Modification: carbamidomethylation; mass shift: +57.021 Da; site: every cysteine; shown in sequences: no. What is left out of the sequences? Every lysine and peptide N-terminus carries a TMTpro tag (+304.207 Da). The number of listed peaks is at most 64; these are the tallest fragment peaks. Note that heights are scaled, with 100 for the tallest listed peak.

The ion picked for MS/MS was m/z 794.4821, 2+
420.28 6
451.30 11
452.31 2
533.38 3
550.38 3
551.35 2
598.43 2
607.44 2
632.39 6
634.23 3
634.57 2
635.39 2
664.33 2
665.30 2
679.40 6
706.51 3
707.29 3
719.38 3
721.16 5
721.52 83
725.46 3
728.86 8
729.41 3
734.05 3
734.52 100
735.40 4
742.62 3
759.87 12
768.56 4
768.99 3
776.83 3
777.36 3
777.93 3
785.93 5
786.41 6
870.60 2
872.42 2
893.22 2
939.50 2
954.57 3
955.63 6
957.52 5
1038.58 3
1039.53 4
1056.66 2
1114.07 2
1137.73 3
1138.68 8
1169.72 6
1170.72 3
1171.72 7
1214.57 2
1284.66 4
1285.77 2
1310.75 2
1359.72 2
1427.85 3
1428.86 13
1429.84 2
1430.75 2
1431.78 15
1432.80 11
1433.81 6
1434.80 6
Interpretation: ITDTFGVVK
Confidence in the match: 0.90
Chemical formula: C61[13C]14H124N12[15N]4O20
Theoretical neutral mass: 1586.9529 Da
Matched intensity: 9%
Backbone bonds with an ion: 5 of 8
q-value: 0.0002
Organism: Streptomyces formicae
Fragment ions: 451.30 y1 +K; 550.38 y2 +V; 706.51 y4 +GV; 954.57 y6 +TF; 634.23 b3 +ITD; 939.50 b6 +TFG; 1038.58 b7 +V; 1137.73 b8 +V; 533.38 y2-NH3; 632.39 y3-NH3; 452.31 y1 iso1

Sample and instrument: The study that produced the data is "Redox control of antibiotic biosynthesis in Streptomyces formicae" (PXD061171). Organism: Streptomyces formicae. Sample conditions: material: whole-cell biomass; medium: SFM agar; time: 5 days growth. The proteins underwent trypsin digestion. Measured on Orbitrap Eclipse (CID). Fragment masses are of low resolution, good to about 0.5 m/z.